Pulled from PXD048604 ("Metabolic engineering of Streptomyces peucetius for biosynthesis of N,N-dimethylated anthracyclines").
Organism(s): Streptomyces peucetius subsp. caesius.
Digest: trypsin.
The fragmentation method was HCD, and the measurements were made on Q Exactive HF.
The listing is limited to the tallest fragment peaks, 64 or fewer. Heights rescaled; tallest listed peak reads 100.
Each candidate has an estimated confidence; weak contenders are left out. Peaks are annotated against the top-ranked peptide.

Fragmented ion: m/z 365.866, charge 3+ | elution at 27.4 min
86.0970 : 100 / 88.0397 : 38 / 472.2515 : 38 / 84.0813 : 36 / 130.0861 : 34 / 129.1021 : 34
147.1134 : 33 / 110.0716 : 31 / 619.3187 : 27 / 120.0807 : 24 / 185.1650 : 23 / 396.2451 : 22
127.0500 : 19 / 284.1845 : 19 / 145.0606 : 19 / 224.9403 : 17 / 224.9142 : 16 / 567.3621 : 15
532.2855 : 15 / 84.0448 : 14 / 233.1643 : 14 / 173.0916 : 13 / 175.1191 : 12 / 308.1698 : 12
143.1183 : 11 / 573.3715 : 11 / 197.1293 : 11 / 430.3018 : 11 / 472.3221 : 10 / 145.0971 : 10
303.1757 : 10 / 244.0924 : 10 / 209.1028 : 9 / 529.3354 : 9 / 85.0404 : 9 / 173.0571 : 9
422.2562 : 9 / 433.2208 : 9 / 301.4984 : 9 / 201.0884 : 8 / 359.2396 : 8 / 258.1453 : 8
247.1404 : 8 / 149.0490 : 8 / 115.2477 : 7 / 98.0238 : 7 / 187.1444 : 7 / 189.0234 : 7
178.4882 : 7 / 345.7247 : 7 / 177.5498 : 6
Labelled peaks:
- y1, 147.1134
- y4, 430.3018
- y5, 567.3621
- y5++, 284.1845
- b2, 173.0571
- y1-H2O, 129.1021
- y1-NH3, 130.0861
- y7-NH3++, 396.2451
- a1, 88.0397
- a2, 145.0606
- internal-HAV, 308.1698
- imm Q-NH3, 84.0448
- imm K-NH3, 84.0813
- imm L/I, 86.0970
- imm H, 110.0716
Sequences that fit:
1. DGDQIHAVIK [0.90]
Modified residues: none; Calculated mass: 1094.5720 Da; Cleavages seen: 4 of 9; Neutral mass: 1094.576 Da; Order not shown by the fragments: D1-G2, D3-I5, A7-I9